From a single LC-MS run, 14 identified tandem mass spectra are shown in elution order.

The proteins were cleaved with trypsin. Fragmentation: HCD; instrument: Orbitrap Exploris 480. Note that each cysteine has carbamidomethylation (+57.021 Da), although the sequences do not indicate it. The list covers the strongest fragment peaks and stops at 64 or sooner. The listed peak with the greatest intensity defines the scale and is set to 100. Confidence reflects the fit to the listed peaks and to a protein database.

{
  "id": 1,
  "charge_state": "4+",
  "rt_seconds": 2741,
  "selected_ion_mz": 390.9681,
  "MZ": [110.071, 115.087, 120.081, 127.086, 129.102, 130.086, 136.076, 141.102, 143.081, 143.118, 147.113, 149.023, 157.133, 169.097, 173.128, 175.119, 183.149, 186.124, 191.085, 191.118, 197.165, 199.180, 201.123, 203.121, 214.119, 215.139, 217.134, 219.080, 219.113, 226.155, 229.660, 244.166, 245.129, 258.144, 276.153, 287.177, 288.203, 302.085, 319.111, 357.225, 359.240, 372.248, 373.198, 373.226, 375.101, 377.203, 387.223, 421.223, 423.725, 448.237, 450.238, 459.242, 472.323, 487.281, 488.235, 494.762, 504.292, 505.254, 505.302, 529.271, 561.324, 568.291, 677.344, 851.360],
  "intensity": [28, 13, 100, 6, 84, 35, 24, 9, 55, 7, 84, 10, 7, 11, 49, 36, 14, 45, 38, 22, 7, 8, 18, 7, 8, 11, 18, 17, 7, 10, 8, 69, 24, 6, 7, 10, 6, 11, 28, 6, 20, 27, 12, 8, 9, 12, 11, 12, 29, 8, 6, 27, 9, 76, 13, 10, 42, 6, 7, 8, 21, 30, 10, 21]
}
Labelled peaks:
- 120.081: Imm-F
- 175.119: y1
- 287.177: b5^2+
- 373.198: y6^2+
- 373.226: b3
- 423.725: y7^2+
- 450.238: y8-H2O^2+
- 459.242: y8^2+
- 494.762: b10^2+
- 529.271: y10-H2O^2+
Candidates, best first:
#1 FKPISAATGDEIRR	99%
Formula: C68H113N21O21
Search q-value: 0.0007

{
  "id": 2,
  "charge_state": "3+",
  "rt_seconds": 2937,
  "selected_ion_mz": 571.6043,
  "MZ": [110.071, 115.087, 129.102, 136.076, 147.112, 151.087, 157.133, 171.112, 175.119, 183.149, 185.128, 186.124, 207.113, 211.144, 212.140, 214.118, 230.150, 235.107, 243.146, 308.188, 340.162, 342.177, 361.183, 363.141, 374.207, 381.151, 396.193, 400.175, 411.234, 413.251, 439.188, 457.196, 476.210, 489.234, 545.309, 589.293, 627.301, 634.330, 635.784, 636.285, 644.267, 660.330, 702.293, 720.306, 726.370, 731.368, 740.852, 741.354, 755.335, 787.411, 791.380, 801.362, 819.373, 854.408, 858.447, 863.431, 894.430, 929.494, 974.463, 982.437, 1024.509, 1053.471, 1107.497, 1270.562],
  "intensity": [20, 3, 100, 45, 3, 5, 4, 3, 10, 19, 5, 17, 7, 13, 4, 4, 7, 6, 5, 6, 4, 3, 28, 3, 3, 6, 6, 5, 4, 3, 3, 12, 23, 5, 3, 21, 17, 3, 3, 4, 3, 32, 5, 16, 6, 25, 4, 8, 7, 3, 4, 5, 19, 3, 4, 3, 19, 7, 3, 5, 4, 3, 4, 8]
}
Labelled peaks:
- 110.071: Imm-H
- 136.076: Imm-Y
- 157.133: internal-AI-CO
- 175.119: y1
- 185.128: internal-AI
- 207.113: internal-YA-CO
- 235.107: internal-YA
- 340.162: internal-PGQG
- 342.177: internal-GQGV
- 361.183: y3
- 363.141: b3-H2O
- 381.151: b3
- 476.210: y4
- 589.293: y5
- 660.330: y6
- 702.293: b7-H2O
- 720.306: b7
- 731.368: y7
- 791.380: a8
- 801.362: b8-H2O
- 819.373: b8
- 894.430: y8
- 982.437: b9
- 1053.471: b10
Candidates, best first:
#1 ENHPGQGVYAAIDGER	99%
Formula: C72H109N23O26
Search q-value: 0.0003

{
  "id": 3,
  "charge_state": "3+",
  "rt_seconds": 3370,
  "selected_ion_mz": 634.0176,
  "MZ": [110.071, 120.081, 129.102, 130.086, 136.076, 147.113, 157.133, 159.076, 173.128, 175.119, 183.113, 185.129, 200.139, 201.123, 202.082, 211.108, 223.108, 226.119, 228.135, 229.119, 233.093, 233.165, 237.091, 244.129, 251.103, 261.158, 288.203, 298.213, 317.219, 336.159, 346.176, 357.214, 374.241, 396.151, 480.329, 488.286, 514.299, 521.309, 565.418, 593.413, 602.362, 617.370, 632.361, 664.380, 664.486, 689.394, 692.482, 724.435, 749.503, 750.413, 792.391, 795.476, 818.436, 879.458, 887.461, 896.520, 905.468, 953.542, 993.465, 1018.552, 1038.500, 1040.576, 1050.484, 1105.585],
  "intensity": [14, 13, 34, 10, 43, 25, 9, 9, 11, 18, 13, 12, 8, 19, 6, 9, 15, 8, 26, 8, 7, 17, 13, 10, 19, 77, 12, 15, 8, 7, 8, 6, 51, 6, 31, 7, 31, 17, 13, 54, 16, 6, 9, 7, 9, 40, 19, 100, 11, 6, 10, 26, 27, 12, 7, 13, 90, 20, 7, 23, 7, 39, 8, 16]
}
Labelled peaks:
- 129.102: y1-H2O
- 130.086: y1-NH3
- 147.113: y1
- 175.119: b3-H2O^2+
- 288.203: b5-H2O^2+
- 317.219: y3
- 480.329: b4
- 565.418: a5
- 593.413: b5
- 632.361: y6
- 664.486: a6
- 692.482: b6
- 749.503: b7
- 792.391: y7
- 993.465: y9
- 1050.484: y10
Candidates, best first:
#1 RIPIIVGTGSNCTDVAVK	98%
Formula: C81H142N24O26S
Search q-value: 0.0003
Probable second peptide in the scan: YSISESGGLSLR [z=2] - b2 251.103, y6 602.362, y7 689.394, y8 818.436, y9 905.468, y10 1018.552, y11 1105.585

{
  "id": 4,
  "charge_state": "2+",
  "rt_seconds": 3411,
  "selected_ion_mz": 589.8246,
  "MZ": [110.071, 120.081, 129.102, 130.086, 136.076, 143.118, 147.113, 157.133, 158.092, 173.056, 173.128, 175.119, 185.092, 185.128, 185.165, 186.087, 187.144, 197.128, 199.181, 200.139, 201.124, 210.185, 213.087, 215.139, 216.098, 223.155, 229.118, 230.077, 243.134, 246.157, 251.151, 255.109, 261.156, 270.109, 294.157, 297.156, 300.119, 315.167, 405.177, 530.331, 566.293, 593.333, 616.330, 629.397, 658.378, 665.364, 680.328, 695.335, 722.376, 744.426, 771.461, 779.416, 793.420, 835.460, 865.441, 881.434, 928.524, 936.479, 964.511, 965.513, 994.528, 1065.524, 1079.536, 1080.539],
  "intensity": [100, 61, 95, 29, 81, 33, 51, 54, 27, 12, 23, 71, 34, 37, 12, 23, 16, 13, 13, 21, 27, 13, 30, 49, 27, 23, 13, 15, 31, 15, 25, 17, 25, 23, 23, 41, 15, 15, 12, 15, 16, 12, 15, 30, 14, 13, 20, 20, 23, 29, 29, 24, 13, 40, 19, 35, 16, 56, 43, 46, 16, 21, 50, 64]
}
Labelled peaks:
- 129.102: y1-H2O
- 130.086: y1-NH3
- 136.076: Imm-Y
- 147.113: y1
- 157.133: a2
- 185.128: b2
- 261.156: y2
- 665.364: y5
- 881.434: y7
- 994.528: y8
Candidates, best first:
#1 LAISEYIQNK	98%
Formula: C53H87N13O17
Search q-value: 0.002
Probable second peptide in the scan: IEAGIEYLDR [z=2] - y1 175.119, b2 243.134, y4 566.293, y5 695.335, y7 865.441, y8 936.479, y9 1065.524

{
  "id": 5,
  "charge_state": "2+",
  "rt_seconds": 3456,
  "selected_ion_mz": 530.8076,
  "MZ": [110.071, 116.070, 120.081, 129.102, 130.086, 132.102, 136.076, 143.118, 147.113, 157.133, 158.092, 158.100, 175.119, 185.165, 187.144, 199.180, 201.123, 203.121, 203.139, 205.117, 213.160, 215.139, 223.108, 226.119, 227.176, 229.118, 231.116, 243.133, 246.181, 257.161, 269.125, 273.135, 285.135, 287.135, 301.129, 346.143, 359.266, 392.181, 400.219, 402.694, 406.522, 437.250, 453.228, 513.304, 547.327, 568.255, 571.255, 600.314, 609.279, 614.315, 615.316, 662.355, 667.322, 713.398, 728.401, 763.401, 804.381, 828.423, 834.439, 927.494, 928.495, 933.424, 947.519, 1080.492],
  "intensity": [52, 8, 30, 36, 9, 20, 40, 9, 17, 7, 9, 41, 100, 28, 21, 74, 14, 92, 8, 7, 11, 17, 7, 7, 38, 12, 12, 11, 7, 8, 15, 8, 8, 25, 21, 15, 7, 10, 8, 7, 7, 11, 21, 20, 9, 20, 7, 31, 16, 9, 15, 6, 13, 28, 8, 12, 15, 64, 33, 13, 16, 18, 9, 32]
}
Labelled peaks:
- 129.102: y1-H2O
- 130.086: y1-NH3
- 147.113: y1
- 199.180: a2
- 227.176: b2
- 246.181: y2
- 359.266: y3
- 547.327: y5
- 662.355: y6
- 763.401: y7
- 834.439: y8
- 947.519: y9
Candidates, best first:
#1 LLATDGMLVK	99%
Formula: C47H85N11O14S
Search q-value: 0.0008
Probable second peptide in the scan: MVDIYYVR [z=2] - y1 175.119, b2 231.116, b3 346.143, y3 437.250, y4 600.314, y5 713.398, y6 828.423, y7 927.494

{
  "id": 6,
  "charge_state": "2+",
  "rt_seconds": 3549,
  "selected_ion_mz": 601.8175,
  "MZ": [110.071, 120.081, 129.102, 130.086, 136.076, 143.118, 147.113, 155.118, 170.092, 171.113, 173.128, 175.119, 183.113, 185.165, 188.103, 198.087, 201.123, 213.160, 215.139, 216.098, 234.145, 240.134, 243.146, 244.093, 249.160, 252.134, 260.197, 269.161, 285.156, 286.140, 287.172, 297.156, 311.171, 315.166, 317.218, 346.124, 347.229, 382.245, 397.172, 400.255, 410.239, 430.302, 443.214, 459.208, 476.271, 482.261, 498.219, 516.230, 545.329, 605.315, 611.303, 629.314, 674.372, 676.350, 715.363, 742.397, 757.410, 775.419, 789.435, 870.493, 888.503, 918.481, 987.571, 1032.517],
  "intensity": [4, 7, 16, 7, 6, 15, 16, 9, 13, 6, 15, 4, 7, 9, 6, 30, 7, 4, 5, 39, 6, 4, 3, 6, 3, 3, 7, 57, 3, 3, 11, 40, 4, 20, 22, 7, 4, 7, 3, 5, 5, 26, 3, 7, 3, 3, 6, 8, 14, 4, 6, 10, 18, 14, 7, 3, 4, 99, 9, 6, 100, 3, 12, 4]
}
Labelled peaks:
- 129.102: y1-H2O
- 130.086: y1-NH3
- 143.118: a2
- 147.113: y1
- 171.113: b2
- 234.145: y2
- 285.156: b3
- 347.229: y3
- 397.172: b4-NH3
- 476.271: y4
- 605.315: y5
- 676.350: y6
- 789.435: y7
- 918.481: y8
- 1032.517: y9
Candidates, best first:
#1 GLNELAEEISK	90%
Formula: C51H87N13O20
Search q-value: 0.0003

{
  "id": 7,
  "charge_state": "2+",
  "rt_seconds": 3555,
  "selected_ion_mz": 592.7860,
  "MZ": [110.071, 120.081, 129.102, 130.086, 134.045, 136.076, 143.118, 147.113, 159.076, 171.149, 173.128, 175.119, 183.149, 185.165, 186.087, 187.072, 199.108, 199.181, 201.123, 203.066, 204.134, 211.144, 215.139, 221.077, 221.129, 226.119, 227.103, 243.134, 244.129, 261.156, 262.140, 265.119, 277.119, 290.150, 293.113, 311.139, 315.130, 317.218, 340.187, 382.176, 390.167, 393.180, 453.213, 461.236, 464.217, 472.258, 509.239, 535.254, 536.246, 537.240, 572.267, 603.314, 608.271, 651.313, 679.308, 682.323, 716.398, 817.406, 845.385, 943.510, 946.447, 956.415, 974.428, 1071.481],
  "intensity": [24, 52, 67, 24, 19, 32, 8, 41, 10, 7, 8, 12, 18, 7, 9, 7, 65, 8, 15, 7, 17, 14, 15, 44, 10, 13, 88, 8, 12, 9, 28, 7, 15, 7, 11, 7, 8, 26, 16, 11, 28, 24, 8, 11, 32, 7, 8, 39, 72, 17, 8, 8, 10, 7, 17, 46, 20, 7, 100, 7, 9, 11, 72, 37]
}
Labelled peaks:
- 120.081: Imm-F
- 129.102: y1-H2O
- 130.086: y1-NH3
- 136.076: Imm-Y
- 147.113: y1
- 183.149: a2
- 199.108: internal-PE-CO
- 211.144: b2
- 227.103: internal-PE
- 244.129: y2-H2O
- 262.140: y2
- 265.119: internal-EY-CO
- 290.150: internal-FAA
- 293.113: internal-EY
- 311.139: internal-YF
- 340.187: b3
- 382.176: internal-YFA
- 390.167: internal-PEY
- 393.180: y3
- 453.213: internal-YFAA
- 464.217: y4
- 535.254: y5
- 536.246: y9^2+
- 608.271: internal-PEYFA
- 679.308: internal-PEYFAA
- 682.323: y6
- 845.385: y7
- 956.415: y8-H2O
- 974.428: y8
- 1071.481: y9
Candidates, best first:
#1 IPEYFAAMDK	99%
Formula: C55H81N11O16S
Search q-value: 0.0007

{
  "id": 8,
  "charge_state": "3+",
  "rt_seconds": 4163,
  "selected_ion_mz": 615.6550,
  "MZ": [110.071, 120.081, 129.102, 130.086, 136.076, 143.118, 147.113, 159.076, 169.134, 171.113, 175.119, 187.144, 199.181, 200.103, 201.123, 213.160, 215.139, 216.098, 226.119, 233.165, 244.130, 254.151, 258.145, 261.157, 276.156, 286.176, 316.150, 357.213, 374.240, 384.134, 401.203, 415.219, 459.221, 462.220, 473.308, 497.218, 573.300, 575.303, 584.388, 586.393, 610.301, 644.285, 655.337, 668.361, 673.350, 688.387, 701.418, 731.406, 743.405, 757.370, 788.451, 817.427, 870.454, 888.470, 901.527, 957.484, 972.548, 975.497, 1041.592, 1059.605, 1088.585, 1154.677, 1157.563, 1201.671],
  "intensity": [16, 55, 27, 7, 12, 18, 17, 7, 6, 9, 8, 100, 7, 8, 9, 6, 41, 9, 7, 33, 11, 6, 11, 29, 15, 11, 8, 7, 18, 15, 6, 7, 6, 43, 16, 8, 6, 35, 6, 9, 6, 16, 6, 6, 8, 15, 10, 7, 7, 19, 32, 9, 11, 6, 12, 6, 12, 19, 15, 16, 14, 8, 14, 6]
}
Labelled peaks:
- 110.071: Imm-H
- 120.081: Imm-F
- 129.102: y1-H2O
- 130.086: y1-NH3
- 143.118: internal-IG-CO
- 147.113: y1
- 159.076: internal-SA
- 171.113: internal-IG
- 201.123: internal-IS
- 233.165: a2
- 258.145: y2-H2O
- 261.157: b2
- 276.156: y2
- 384.134: internal-MDH
- 401.203: internal-ISAE
- 462.220: y4
- 497.218: internal-MDHL
- 575.303: y5
- 644.285: b5
- 688.387: y6
- 757.370: b6
- 817.427: y7
- 870.454: b7
- 888.470: y8
- 957.484: b8
- 975.497: y9
- 1088.585: y10
- 1157.563: b10
- 1201.671: y11
Candidates, best first:
#1 LFMDHLISAEIIGEEK	99%
Formula: C83H133N19O26S
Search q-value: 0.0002

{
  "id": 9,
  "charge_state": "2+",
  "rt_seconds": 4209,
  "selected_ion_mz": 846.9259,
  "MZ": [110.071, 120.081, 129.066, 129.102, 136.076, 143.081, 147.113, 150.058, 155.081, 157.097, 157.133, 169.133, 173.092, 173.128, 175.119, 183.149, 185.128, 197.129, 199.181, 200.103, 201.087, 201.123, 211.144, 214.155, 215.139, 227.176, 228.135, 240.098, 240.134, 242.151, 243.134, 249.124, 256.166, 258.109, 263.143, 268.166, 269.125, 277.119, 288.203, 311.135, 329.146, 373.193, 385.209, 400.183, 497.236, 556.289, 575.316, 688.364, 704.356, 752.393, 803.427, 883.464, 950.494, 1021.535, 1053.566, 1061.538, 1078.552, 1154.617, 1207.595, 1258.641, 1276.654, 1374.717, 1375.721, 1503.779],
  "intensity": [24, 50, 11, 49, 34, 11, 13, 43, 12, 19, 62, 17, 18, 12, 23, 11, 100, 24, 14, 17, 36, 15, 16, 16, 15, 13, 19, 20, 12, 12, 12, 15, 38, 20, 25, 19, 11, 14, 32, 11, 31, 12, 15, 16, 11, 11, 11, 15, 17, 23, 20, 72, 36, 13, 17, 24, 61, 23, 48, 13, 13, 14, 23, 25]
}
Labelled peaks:
- 120.081: Imm-F
- 129.102: a2
- 157.097: b2
- 175.119: y1
- 240.098: internal-EGA-H2O
- 258.109: internal-EGA
- 288.203: y2
- 575.316: y5
- 704.356: y6
- 803.427: y7
- 950.494: y8
- 1021.535: y9
- 1078.552: y10
- 1207.595: y11
Candidates, best first:
#1 GVESLEGAFVEATDLR	99%
Formula: C73H117N19O27
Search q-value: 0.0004

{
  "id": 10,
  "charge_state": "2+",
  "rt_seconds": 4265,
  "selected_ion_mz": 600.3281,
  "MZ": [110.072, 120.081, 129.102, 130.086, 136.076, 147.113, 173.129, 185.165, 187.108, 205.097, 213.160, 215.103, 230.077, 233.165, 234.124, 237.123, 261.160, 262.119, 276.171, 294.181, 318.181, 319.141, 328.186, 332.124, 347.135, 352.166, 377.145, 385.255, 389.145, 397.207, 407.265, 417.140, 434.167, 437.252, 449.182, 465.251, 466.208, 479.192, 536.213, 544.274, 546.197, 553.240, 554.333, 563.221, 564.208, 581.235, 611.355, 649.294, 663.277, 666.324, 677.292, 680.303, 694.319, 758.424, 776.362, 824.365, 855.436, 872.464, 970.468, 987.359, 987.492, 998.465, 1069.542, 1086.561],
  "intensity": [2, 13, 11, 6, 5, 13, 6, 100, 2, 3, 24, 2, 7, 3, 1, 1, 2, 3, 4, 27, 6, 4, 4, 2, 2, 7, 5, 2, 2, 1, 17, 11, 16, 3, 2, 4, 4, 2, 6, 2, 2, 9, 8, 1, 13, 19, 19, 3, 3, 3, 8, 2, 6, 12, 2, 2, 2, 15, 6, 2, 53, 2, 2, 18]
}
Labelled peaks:
- 120.081: Imm-F
- 129.102: y1-H2O
- 130.086: y1-NH3
- 147.113: y1
- 185.165: a2
- 187.108: internal-VD-CO
- 205.097: internal-FG
- 213.160: b2
- 215.103: internal-VD
- 230.077: internal-DN
- 233.165: internal-FI-CO
- 234.124: internal-NF-CO
- 261.160: internal-FI
- 262.119: internal-NF
- 276.171: y2-H2O
- 294.181: y2
- 318.181: internal-GFI
- 319.141: internal-NFG
- 328.186: b3
- 352.166: internal-FGF
- 377.145: internal-DNF
- 407.265: y3
- 434.167: internal-DNFG
- 465.251: internal-FGFI
- 466.208: internal-NFGF
- 554.333: y4
- 611.355: y5
- 758.424: y6
- 776.362: b7-NH3
- 855.436: y7-NH3
- 872.464: y7
- 970.468: y8-NH3
- 987.492: y8
- 1069.542: y9-NH3
- 1086.561: y9
Candidates, best first:
#1 IVDNFGFIFK	99%
Formula: C60H86N12O14
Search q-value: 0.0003

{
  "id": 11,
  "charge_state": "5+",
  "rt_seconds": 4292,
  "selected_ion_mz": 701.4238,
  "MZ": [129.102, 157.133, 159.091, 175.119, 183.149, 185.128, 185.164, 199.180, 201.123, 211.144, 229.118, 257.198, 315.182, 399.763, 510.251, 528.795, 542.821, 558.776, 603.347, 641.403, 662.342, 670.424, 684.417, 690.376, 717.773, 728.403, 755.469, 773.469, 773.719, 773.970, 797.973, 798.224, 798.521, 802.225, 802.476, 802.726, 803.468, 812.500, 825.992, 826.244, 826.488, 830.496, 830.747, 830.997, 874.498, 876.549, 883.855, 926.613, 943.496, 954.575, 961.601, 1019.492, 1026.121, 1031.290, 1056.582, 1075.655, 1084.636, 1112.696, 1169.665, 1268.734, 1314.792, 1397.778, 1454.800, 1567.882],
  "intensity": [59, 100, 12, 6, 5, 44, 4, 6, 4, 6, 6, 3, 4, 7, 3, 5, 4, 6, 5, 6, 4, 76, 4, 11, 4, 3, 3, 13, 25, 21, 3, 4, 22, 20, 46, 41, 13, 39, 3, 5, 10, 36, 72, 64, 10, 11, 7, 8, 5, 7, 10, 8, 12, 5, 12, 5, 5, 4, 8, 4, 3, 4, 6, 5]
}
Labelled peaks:
- 157.133: a2
- 159.091: Imm-W
- 175.119: y1
- 185.128: b2
- 399.763: y7^2+
- 641.403: y17^3+
- 670.424: y6
- 684.417: y18^3+
- 798.521: y7
- 812.500: y14^2+
- 876.549: y15^2+
- 926.613: y8
- 961.601: y17^2+
- 1026.121: y18^2+
- 1075.655: y19^2+
- 1112.696: y9
- 1314.792: y11
Candidates, best first:
#1 ALLDGTVFRAPVLVEGIKPLVTTWKKPITIAR	90%
Formula: C165H276N42O41
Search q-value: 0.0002

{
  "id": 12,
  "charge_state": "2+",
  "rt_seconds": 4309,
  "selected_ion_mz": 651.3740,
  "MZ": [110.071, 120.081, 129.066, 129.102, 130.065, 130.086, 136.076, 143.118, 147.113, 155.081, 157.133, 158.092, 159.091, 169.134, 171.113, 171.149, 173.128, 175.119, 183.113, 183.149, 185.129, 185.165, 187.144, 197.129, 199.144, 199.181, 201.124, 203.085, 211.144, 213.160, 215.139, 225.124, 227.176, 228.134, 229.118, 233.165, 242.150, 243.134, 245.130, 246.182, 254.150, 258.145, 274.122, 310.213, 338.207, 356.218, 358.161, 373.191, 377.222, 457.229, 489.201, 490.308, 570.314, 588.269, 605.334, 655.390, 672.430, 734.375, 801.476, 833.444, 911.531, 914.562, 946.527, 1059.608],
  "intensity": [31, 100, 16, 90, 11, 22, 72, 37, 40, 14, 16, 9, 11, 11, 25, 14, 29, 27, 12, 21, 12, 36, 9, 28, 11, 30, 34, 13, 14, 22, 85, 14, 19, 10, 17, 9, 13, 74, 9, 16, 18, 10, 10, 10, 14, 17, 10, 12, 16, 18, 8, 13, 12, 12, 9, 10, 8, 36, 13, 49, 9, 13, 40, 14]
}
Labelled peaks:
- 129.102: y1-H2O
- 130.086: y1-NH3
- 147.113: y1
- 215.139: a2
- 225.124: b2-H2O
- 243.134: b2
- 246.182: y2
- 338.207: b3-H2O
- 356.218: b3
- 358.161: internal-EDI
- 377.222: y3
- 457.229: internal-LVED
- 489.201: internal-EDIM
- 490.308: y4
- 605.334: y5
- 734.375: y6
- 833.444: y7
- 946.527: y8
- 1059.608: y9
Candidates, best first:
#1 ELILVEDIMVK	99%
Formula: C59H104N12O18S
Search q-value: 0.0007

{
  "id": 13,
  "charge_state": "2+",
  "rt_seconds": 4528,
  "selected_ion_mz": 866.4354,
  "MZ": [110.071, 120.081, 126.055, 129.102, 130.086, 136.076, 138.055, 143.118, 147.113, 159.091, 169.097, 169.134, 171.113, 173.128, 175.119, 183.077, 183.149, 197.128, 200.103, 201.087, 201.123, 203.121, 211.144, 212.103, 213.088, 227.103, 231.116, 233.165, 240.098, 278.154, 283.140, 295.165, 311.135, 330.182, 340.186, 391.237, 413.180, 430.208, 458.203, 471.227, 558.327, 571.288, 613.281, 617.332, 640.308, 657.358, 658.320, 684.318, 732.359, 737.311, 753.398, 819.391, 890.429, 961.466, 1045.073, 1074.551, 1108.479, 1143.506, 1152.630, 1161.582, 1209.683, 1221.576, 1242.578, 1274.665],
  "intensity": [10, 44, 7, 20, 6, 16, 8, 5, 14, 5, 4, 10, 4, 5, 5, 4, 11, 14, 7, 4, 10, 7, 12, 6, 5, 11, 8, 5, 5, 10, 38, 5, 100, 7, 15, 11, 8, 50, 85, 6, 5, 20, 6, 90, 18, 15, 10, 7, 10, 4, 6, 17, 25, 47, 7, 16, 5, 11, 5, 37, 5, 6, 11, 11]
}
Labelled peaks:
- 120.081: Imm-F
- 129.102: y1-H2O
- 130.086: y1-NH3
- 147.113: y1
- 173.128: internal-LS-CO
- 200.103: internal-GAA
- 201.123: internal-LS
- 212.103: a3
- 213.088: internal-DP
- 227.103: internal-PE
- 240.098: b3
- 278.154: y2
- 283.140: a4
- 311.135: b4
- 340.186: internal-PEL
- 391.237: y3
- 430.208: a5
- 458.203: b5
- 471.227: internal-PELM
- 571.288: b6
- 617.332: y5
- 640.308: b7-H2O
- 658.320: b7
- 732.359: y6
- 753.398: b8-H2O
- 819.391: y7
- 890.429: y8
- 961.466: y9
- 1074.551: y10
- 1161.582: y11
- 1274.665: y12
Candidates, best first:
#1 (pyro)-QGAAFLSIAASDPELMK	99%
Formula: C77H122N18O25S
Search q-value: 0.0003

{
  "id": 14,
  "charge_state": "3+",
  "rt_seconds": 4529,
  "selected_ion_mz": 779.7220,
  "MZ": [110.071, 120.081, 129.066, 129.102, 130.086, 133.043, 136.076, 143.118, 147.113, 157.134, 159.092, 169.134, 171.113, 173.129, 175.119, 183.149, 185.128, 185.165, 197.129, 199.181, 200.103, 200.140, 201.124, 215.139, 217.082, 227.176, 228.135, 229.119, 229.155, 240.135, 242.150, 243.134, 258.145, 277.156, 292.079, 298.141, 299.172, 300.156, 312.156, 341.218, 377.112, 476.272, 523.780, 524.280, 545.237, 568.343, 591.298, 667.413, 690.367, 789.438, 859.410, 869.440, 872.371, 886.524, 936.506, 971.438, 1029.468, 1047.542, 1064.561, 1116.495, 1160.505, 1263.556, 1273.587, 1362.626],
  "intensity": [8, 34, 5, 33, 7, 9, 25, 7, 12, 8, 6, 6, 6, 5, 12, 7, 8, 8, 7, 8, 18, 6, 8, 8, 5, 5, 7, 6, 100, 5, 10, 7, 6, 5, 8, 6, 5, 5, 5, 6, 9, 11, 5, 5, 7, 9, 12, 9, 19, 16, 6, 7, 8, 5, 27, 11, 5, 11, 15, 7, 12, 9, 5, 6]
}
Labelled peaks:
- 120.081: Imm-F
- 129.102: y1-H2O
- 130.086: y1-NH3
- 133.043: Imm-C(cam)
- 147.113: y1
- 242.150: internal-GAI
- 258.145: y2-H2O
- 292.079: b2
- 300.156: internal-EGL
- 476.272: y4
- 523.780: y9-H2O^2+
- 524.280: y9-H2O^2+ isotope
- 545.237: b10^2+
- 591.298: y5
- 690.367: y6
- 789.438: y7
- 936.506: y8
- 1047.542: y9-NH3
- 1064.561: y9
- 1160.505: b11
- 1273.587: b12
Candidates, best first:
#1 MCKPSEGLEGAIQFVVDTVEK	99%
Formula: C101H165N25O34S2
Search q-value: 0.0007